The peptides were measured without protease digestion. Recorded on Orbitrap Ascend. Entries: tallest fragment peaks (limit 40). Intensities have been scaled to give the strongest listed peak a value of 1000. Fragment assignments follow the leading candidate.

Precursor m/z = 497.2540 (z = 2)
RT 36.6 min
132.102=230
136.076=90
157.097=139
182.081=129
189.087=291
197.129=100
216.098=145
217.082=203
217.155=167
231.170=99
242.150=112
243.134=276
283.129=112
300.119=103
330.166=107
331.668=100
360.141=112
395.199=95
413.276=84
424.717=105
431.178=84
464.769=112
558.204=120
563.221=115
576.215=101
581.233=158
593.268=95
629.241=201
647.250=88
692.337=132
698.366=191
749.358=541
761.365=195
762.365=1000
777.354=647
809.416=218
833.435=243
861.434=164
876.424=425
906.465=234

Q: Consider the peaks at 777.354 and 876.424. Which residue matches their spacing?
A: The residue matching the gap of 99.070 is valine (V), residue mass 99.068.

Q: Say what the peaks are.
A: y2 217.155, y4 413.276, y8 809.416, y9 906.465, b3 300.119, b6 581.233, b8 777.354, b9 876.424, b6-H2O 563.221, a2 157.097, a8 749.358

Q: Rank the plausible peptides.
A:
1) SPDGSHPVVV 99%